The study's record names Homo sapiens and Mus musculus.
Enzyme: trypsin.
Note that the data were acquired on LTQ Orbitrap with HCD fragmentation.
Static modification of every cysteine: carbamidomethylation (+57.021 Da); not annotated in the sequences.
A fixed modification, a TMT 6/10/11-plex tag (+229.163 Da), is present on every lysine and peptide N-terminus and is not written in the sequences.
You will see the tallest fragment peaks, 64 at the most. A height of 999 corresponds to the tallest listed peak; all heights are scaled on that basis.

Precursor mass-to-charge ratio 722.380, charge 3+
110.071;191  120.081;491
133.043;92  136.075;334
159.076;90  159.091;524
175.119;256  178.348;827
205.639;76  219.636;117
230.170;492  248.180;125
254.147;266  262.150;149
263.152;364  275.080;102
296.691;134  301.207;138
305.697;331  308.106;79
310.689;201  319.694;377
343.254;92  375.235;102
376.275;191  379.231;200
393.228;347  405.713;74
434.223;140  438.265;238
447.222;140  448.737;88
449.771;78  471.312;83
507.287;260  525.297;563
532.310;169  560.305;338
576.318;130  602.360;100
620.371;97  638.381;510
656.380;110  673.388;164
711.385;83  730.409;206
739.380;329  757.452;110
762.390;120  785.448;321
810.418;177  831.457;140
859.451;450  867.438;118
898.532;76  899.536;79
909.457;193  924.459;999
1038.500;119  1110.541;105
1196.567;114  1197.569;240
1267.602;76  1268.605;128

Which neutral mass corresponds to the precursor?
First m/z − 1.00728, then × 3: 2164.118 Da.

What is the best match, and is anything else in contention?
{"AHSLFLASAEFCNILSR": "99%"}

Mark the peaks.
110.071 (H immonium) | 120.081 (F immonium) | 133.043 (C(cam) immonium) | 159.076 (int AS) | 175.119 (y1) | 219.636 (b2^2) | 230.170 (cleaved tag) | 254.147 (b3-18^2) | 262.150 (y2) | 263.152 (b3^2) | 275.080 (int CN) | 301.207 (b1) | 308.106 (int FC) | 310.689 (b4-18^2) | 319.694 (b4^2) | 375.235 (y3) | 393.228 (b5^2) | 438.265 (b2) | 449.771 (b6^2) | 507.287 (b3-18) | 525.297 (b3) | 602.360 (y5) | 620.371 (b4-18) | 638.381 (b4) | 757.452 (a5) | 762.390 (y6) | 785.448 (b5) | 898.532 (b6) | 899.536 (b6 isotope) | 909.457 (y7) | 924.459 (y16-17^2) | 1038.500 (y8) | 1196.567 (y10) | 1267.602 (y11)

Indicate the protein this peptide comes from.
Death domain-associated protein 6 (DAXX, Q9UER7, Homo sapiens), residues 95 to 111.

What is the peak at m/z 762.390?
Peak m/z 762.390 -> y6: the last 6 residues (CNILSR), charge 1+.